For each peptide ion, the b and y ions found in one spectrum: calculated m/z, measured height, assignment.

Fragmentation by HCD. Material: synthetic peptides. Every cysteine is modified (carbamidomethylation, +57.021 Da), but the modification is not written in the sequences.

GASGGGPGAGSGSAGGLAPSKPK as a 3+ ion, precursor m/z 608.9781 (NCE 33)
129.07,"29" = b2
147.11,"10" = y1
216.10,"16" = b3
244.17,"38" = y2
273.12,"7" = b4
278.68,"27" = y5^2
314.19,"12" = y6^2
330.14,"8" = b5
372.26,"5" = y3
387.16,"6" = b6
399.25,"4" = y8^2
427.76,"6" = y9^2
459.29,"6" = y4
463.28,"4" = y10^2
484.22,"9" = b7
535.30,"3" = y12^2
541.24,"3" = b8
556.35,"100" = y5
578.82,"4" = y13^2
607.33,"29" = y14^2
627.38,"43" = y6
642.85,"13" = y15^2
669.30,"3" = b10
671.36,"15" = y16^2
719.89,"80" = y17^2
740.47,"7" = y7
748.40,"28" = y18^2
756.33,"4" = b11
776.91,"22" = y19^2
797.49,"10" = y8
805.42,"24" = y20^2
839.91,"4" = b22^2
848.93,"23" = y21^2
854.51,"35" = y9
900.38,"3" = b13
925.55,"11" = y10
1012.58,"5" = y11
1069.60,"8" = y12
1085.46,"9" = b16
1156.63,"4" = y13
1213.65,"11" = y14

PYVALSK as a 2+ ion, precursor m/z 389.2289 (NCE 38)
147.11,"39" = y1
234.14,"100" = y2
261.12,"59" = b2
347.23,"37" = y3
360.19,"27" = b3
418.27,"42" = y4
431.23,"14" = b4
517.33,"22" = y5
544.31,"1" = b5
680.40,"14" = y6

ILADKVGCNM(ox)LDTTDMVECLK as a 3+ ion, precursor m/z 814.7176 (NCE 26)
147.11,"22" = y1
227.18,"100" = b2
260.20,"9" = y2
298.21,"13" = b3
413.24,"11" = b4
420.23,"19" = y3
549.27,"30" = y4
559.77,"17" = b10^2
640.40,"14" = b6
648.34,"19" = y5
724.35,"9" = b13^2
779.38,"32" = y6
894.41,"26" = y7
971.50,"10" = b9
995.45,"27" = y8
1108.49,"46" = y19^2
1165.03,"10" = y20^2
1211.53,"33" = y10
1324.61,"18" = y11

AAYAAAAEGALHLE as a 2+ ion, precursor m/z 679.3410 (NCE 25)
143.08,"8" = b2
148.06,"7" = y1
261.14,"12" = y2
306.14,"90" = b3
377.18,"75" = b4
398.20,"37" = y3
420.22,"30" = y8^2
448.22,"64" = b5
455.74,"2" = y9^2
491.25,"19" = y10^2
511.29,"14" = y4
519.26,"51" = b6
526.77,"2" = y11^2
549.27,"6" = b12^2
582.32,"13" = y5
590.29,"23" = b7
605.81,"1" = b13^2
608.30,"23" = y12^2
639.35,"63" = y6
643.82,"1" = y13^2
719.34,"13" = b8
768.39,"53" = y7
776.36,"5" = b9
839.43,"90" = y8
847.39,"6" = b10
910.46,"100" = y9
960.48,"3" = b11
981.50,"81" = y10
1052.54,"38" = y11
1097.54,"8" = b12
1210.62,"1" = b13
1215.60,"6" = y12

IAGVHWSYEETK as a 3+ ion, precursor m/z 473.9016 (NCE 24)
147.11,"2" = y1
185.13,"9" = b2
239.64,"1" = b5^2
242.15,"1" = b3
248.16,"8" = y2
332.68,"1" = b6^2
335.16,"1" = y5^2
341.22,"1" = b4
376.20,"1" = b7^2
377.20,"1" = y3
471.71,"1" = y7^2
478.28,"1" = b5
506.25,"1" = y4
522.25,"1" = b9^2
540.24,"16" = y8^2
586.77,"1" = b10^2
589.78,"2" = y9^2
618.29,"52" = y10^2
653.81,"100" = y11^2
664.36,"1" = b6
669.31,"2" = y5
751.39,"1" = b7
756.34,"6" = y6
914.45,"1" = b8
942.42,"7" = y7
1043.49,"1" = b9
1079.48,"1" = y8
1172.54,"1" = b10

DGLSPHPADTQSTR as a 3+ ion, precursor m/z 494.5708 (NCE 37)
173.06,"8" = b2
175.12,"6" = y1
276.17,"2" = y2
286.14,"4" = b3
304.15,"14" = b6^2
363.20,"10" = y3
373.17,"1" = b4
438.21,"13" = y8^2
491.26,"4" = y4
506.74,"16" = y9^2
555.27,"2" = y10^2
592.30,"23" = y5
598.79,"2" = y11^2
603.77,"1" = b12^2
607.28,"1" = b6
683.84,"1" = y13^2
707.33,"11" = y6
778.37,"15" = y7
875.42,"100" = y8
1012.48,"7" = y9
1109.53,"1" = y10

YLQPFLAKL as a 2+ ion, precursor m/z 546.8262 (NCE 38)
132.10,"17" = y1
260.20,"100" = y2
277.15,"63" = b2
331.23,"64" = y3
344.72,"6" = y6^2
405.21,"16" = b3
444.32,"37" = y4
591.39,"20" = y5
688.44,"88" = y6
816.50,"3" = y7
833.46,"3" = b7
929.58,"5" = y8

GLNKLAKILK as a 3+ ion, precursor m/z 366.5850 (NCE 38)
147.11,"100" = y1
171.11,"16" = b2
260.20,"62" = y2
285.16,"5" = b3
373.28,"26" = y3
407.30,"2" = y7^2
413.25,"3" = b4
501.38,"13" = y4
526.33,"13" = b5
572.41,"30" = y5
597.37,"4" = b6
685.50,"24" = y6

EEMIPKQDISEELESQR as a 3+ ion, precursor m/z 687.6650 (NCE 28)
175.12,"19" = y1
259.09,"35" = b2
390.13,"19" = b3
390.21,"19" = y3
519.25,"33" = y4
603.29,"6" = y10^2
632.34,"32" = y5
731.36,"15" = y12^2
761.38,"35" = y6
779.89,"100" = y13^2
836.43,"17" = y14^2
856.42,"7" = b7
890.42,"25" = y7
901.95,"8" = y15^2
971.45,"13" = b8
977.45,"43" = y8
1090.54,"6" = y9
1205.56,"8" = y10
1333.62,"7" = y11

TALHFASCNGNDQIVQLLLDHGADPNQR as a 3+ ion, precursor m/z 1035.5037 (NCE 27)
173.09,"3" = b2
175.12,"3" = y1
286.18,"2" = b3
303.18,"1" = y2
423.24,"22" = b4
447.71,"10" = y8^2
505.23,"4" = y9^2
514.27,"100" = y4
561.77,"3" = y10^2
570.30,"20" = b5
618.31,"4" = y11^2
629.30,"5" = y5
641.34,"17" = b6
644.77,"3" = b12^2
674.85,"3" = y12^2
728.37,"5" = b7
738.88,"3" = y13^2
757.36,"14" = y7
765.34,"5" = b14^2
788.42,"3" = y14^2
814.88,"2" = b15^2
844.96,"2" = y15^2
888.40,"2" = b8
894.42,"12" = y8
908.99,"4" = y16^2
935.45,"7" = b17^2
966.50,"2" = y17^2
991.99,"1" = b18^2
1002.45,"4" = b9
1009.44,"12" = y9
1052.03,"4" = y19^2
1109.05,"4" = y20^2
1122.53,"11" = y10
1174.58,"3" = b21^2
1189.07,"3" = y21^2
1232.59,"12" = y22^2
1235.61,"7" = y11
1238.61,"2" = b23^2
1268.10,"16" = y23^2
1296.12,"21" = b24^2
1341.64,"9" = y24^2
1348.70,"4" = y12
1410.17,"1" = y25^2
1416.60,"3" = b13
1466.71,"2" = y26^2
1476.76,"2" = y13
1529.68,"3" = b14
1575.82,"3" = y14
1628.75,"2" = b15
1688.91,"1" = y15
1756.81,"1" = b16

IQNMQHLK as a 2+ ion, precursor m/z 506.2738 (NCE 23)
147.11,"10" = y1
242.15,"49" = b2
260.20,"7" = y2
356.19,"8" = b3
376.68,"1" = b6^2
385.70,"2" = y6^2
397.26,"8" = y3
433.22,"1" = b7^2
449.73,"38" = y7^2
487.23,"2" = b4
525.31,"8" = y4
615.29,"1" = b5
656.35,"11" = y5
752.35,"7" = b6
770.40,"100" = y6
865.43,"11" = b7
898.46,"10" = y7

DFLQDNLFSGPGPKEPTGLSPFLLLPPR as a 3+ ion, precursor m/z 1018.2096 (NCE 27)
175.12,"7" = y1
263.10,"100" = b2
272.17,"4" = y2
369.22,"95" = y3
376.19,"37" = b3
476.80,"13" = y8^2
482.31,"27" = y4
504.25,"12" = b4
520.32,"2" = y9^2
595.39,"23" = y5
619.27,"8" = b5
704.42,"14" = y13^2
708.48,"13" = y6
733.32,"7" = b6
823.40,"1" = b15^2
846.40,"20" = b7
855.55,"7" = y7
881.52,"9" = y16^2
910.03,"3" = y17^2
922.45,"1" = b17^2
952.60,"79" = y8
958.55,"25" = y18^2
987.06,"31" = y19^2
993.47,"5" = b8
1007.50,"2" = b19^2
1030.58,"43" = y20^2
1039.63,"46" = y9
1051.02,"3" = b20^2
1080.50,"2" = b9
1104.11,"46" = y21^2
1137.52,"2" = b10
1152.71,"7" = y10
1160.66,"13" = y22^2
1173.08,"1" = b22^2
1209.74,"15" = y11
1217.68,"20" = y23^2
1275.19,"38" = y24^2
1310.78,"4" = y12
1339.22,"29" = y25^2
1395.76,"6" = y26^2
1407.84,"36" = y13
1536.88,"7" = y14
1645.79,"7" = b15

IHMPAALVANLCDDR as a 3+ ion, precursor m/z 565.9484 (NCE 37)
175.12,"91" = y1
251.15,"44" = b2
290.15,"60" = y2
382.19,"78" = b3
405.17,"12" = y3
565.20,"46" = y4
621.32,"86" = b6
678.29,"14" = y5
734.40,"100" = b7
792.33,"50" = y6
833.47,"18" = b8
863.37,"70" = y7
962.44,"20" = y8

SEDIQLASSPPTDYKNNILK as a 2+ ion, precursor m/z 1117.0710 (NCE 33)
147.11,"5" = y1
217.08,"12" = b2
260.20,"10" = y2
332.11,"89" = b3
373.28,"2" = y3
445.19,"34" = b4
487.32,"3" = y4
573.25,"32" = b5
601.37,"12" = y5
651.86,"16" = y11^2
686.34,"23" = b6
695.37,"3" = y12^2
729.46,"9" = y6
757.37,"14" = b7
774.41,"1" = y14^2
830.95,"3" = y15^2
844.40,"5" = b8
892.53,"28" = y7
894.98,"3" = y16^2
931.44,"5" = b9
951.52,"1" = y17^2
1007.55,"4" = y8
1108.60,"6" = y9
1205.65,"15" = y10
1302.71,"100" = y11
1389.74,"21" = y12
1476.77,"24" = y13
1547.81,"19" = y14
1660.89,"5" = y15